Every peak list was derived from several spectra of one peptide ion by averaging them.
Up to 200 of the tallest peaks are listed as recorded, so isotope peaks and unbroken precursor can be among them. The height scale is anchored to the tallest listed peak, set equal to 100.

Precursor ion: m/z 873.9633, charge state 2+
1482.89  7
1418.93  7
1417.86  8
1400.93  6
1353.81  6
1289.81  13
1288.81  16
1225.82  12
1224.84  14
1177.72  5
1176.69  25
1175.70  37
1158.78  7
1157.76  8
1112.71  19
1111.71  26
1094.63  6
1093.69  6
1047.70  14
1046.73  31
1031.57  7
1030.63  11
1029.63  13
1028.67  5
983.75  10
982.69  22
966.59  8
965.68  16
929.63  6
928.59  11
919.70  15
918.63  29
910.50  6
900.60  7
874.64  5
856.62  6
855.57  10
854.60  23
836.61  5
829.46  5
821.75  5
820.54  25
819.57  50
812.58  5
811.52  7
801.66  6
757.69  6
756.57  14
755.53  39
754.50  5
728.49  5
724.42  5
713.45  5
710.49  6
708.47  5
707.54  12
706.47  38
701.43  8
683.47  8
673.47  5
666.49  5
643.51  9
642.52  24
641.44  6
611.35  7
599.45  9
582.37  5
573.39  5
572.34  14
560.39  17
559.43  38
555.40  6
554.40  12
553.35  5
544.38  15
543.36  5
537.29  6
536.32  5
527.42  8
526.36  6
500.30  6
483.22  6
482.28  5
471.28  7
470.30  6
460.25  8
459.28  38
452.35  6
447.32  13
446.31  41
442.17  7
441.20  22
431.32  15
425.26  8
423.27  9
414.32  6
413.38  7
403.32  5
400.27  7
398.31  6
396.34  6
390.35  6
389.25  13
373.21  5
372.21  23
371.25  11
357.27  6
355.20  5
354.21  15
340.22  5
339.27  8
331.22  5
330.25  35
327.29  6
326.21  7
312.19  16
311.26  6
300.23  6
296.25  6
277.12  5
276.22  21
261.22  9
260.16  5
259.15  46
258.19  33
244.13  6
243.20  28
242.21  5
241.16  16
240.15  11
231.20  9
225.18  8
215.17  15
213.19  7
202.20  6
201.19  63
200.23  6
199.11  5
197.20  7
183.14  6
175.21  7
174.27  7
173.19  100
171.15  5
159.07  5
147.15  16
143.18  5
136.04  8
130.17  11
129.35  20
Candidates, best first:
#1 SLEELEQVLM(ox)LGIEK | confident
Chemical formula: C76H131N17O27S | Monoisotopic mass: 1745.9121 Da | Bonds covered: 13 of 14 | Order not shown by the fragments: S1-L2
Marked peaks:
* 147.15 = y1
* 173.19 = a2
* 183.14 = b2-H2O
* 201.19 = b2
* 258.19 = y2-H2O
* 276.22 = y2
* 312.19 = b3-H2O
* 330.25 = b3
* 371.25 = y3-H2O
* 372.21 = y3-NH3
* 373.21 = y3-NH3 iso1
* 389.25 = y3
* 431.32 = a4
* 441.20 = b4-H2O
* 442.17 = b4-H2O iso1
* 446.31 = y4
* 447.32 = y4 iso1
* 459.28 = b4
* 460.25 = b4 iso1
* 544.38 = a5
* 554.40 = b5-H2O
* 559.43 = y5
* 560.39 = y5 iso1
* 572.34 = b5
* 573.39 = b5 iso1
* 673.47 = a6
* 683.47 = b6-H2O
* 701.43 = b6
* 706.47 = y6
* 707.54 = y6 iso1
* 811.52 = b7-H2O
* 819.57 = y7
* 820.54 = y7 iso1
* 829.46 = b7
* 910.50 = b8-H2O
* 918.63 = y8
* 919.70 = y8 iso1
* 928.59 = b8
* 929.63 = b8 iso1
* 1028.67 = y9-H2O
* 1029.63 = y9-NH3
* 1046.73 = y9
* 1047.70 = y9 iso1
* 1175.70 = y10
* 1176.69 = y10 iso1
* 1288.81 = y11
* 1289.81 = y11 iso1
* 1417.86 = y12
* 1418.93 = y12 iso1

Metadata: The sample was obtained from Zea mays. The data were collected using HCD fragmentation. Fragment m/z values are accurate only to about 0.5.